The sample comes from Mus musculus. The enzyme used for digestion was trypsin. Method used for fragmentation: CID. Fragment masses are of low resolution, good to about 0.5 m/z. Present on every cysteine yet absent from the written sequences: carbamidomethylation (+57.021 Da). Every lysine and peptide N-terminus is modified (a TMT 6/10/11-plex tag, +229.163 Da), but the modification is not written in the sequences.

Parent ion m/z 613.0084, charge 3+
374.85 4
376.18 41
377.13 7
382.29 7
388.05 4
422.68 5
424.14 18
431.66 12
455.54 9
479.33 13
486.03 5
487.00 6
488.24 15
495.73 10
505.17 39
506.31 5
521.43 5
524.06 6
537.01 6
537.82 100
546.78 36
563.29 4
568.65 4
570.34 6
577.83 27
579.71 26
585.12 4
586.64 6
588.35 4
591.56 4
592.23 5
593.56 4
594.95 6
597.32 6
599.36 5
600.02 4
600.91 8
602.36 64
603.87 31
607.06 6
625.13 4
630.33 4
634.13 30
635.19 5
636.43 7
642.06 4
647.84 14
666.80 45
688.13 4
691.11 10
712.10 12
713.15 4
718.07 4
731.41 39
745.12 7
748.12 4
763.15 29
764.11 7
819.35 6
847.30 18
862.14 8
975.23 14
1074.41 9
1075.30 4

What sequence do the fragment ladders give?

A neutral mass of 1836.003 Da follows from the precursor at m/z 613.0084 with charge 3+.

Reading the y ions from the C-terminus, with water plus a proton (19.018) as the start:
y1 376.18: +357.16 = K(+229.16)
y3 634.13: +257.95 = a mass that would fit E + E
y4 763.15: +129.02 = E
y5 862.14: +98.99 = V
Spacing between the final y ion and MH+: 974.87 = residues not identified by this step

b series (read from the N-terminus; start 1.007, a proton):
b ion 592.23: +591.22 = residues not identified by this step
b ion 691.11: +98.88 = V
b ion 748.12: +57.01 = G
b ion 847.30: +99.18 = V
b ion 975.23: +127.93 = Q
b ion 1074.41: +99.18 = V

Together the steps give [591.22]VGVQVE[257.95]K, with each open stretch written as its mass.

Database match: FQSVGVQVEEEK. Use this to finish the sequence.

591.22 Da is [TMT6plex]-FQS, whose residues add up to 591.322.
257.95 Da is EE, whose residues add up to 258.085.
The peptide's calculated mass is 1836.003 Da.

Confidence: almost certain
Peak assignments:
* 376.18 = y1
* 424.14 = b6^2+
* 431.66 = y5^2+
* 479.33 = b7-18^2+
* 488.24 = b7^2+
* 495.73 = y6^2+
* 505.17 = y2 or b2
* 537.82 = b8^2+
* 592.23 = b3
* 602.36 = b9^2+
* 634.13 = y3
* 635.19 = y3 iso1
* 666.80 = y10^2+ or b10^2+
* 691.11 = b4
* 731.41 = b11^2+
* 748.12 = b5
* 763.15 = y4
* 764.11 = y4 iso1
* 847.30 = b6
* 862.14 = y5
* 975.23 = b7
* 1074.41 = b8
* 1075.30 = b8 iso1